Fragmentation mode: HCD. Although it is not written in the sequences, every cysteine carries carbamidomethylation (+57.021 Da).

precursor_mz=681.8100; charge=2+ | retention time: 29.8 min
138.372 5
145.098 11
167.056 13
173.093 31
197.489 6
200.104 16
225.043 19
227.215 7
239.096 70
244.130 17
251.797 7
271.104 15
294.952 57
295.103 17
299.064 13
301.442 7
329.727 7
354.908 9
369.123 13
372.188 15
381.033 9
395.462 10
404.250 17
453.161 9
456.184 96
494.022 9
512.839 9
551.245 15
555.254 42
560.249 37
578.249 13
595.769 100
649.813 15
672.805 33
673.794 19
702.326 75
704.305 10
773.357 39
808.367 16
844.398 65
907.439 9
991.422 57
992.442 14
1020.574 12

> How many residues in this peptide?
The peptide has 13 residues.

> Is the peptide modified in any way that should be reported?
Yes, report oxidation on M5.

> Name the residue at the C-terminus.
Aspartate (D)

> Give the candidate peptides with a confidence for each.
TAAQM[+15.9949]AAFVGQHD (confidence 99%)

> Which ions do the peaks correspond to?
595.769 y11^2+, 456.184 y4, 702.326 y6, 844.398 y8, 991.422 y9, 555.254 y5, 773.357 y7, 560.249 y10^2+, 672.805 parent-H2O^2+, 173.093 b2, 244.130 b3, 808.367 b8, 200.104 AQ internal, 271.104 y2, 649.813 parent-CH4SO^2+, 551.245 y10-H2O^2+, 372.188 b4, 145.098 a2, 907.439 b9

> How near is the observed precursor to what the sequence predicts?
Calculated m/z: 681.8090; error: +1.5 ppm.

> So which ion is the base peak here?
m/z 595.769 is labelled y11^2+, which refers to the last 11 residues (AQMAAFVGQHD), charge 2+.

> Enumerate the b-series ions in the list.
b2, b3, b4, b8 and b9.

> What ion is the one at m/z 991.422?
Ion: y9. m/z: 991.422. Corresponds to the last 9 residues (MAAFVGQHD), charge 1+.